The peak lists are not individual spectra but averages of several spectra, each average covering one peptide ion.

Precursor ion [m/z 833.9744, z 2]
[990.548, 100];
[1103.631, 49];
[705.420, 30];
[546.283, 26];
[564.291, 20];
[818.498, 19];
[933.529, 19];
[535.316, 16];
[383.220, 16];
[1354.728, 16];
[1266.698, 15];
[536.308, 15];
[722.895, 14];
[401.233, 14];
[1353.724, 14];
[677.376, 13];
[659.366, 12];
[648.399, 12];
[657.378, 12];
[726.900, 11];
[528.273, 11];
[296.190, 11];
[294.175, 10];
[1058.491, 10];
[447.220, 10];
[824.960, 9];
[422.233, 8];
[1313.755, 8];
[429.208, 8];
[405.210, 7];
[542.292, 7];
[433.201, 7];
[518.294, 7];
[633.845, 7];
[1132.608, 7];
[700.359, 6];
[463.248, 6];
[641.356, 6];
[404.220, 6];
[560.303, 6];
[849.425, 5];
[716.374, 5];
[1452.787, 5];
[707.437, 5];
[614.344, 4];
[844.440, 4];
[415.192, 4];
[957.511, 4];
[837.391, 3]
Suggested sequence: LTVSYLGDLGLLQFK, confident
Mods: none
Formula: C79H127N17O22
Theoretical neutral mass: 1665.9342 Da
Matched intensity: 79%
Bond coverage: 12 of 14
Fragment matches:
[990.548, 100] (y9+);
[1103.631, 49] (y10+);
[705.420, 30] (y6+);
[546.283, 26] (b5-H2O+);
[564.291, 20] (b5+);
[818.498, 19] (y7+);
[933.529, 19] (y8+);
[535.316, 16] (y4+);
[383.220, 16] (b4-H2O+);
[1354.728, 16] (y12+ M+1);
[1266.698, 15] (y11+);
[536.308, 15] (a5+);
[722.895, 14] (?);
[401.233, 14] (b4+);
[1353.724, 14] (y12+);
[677.376, 13] (b6+);
[659.366, 12] (b6-H2O+);
[648.399, 12] (y5+);
[657.378, 12] (?);
[726.900, 11] (y13++);
[528.273, 11] (?);
[296.190, 11] (b3-H2O+);
[294.175, 10] (y2+);
[1058.491, 10] (?);
[447.220, 10] (?);
[824.960, 9] (parent-H2O++);
[422.233, 8] (y3+);
[1313.755, 8] (?);
[429.208, 8] (?);
[405.210, 7] (y3-NH3+);
[542.292, 7] (?);
[433.201, 7] (?);
[518.294, 7] (y4-NH3+);
[633.845, 7] (y11++);
[1132.608, 7] (b11+);
[700.359, 6] (?);
[463.248, 6] (internal VSYL);
[641.356, 6] (?);
[404.220, 6] (y3-H2O+);
[560.303, 6] (?);
[849.425, 5] (b8+);
[716.374, 5] (?);
[1452.787, 5] (y13+);
[707.437, 5] (?);
[614.344, 4] (?);
[844.440, 4] (?);
[415.192, 4] (?);
[957.511, 4] (?);
[837.391, 3] (?)

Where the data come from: Organism: Zea mays. Acquired with CID fragmentation.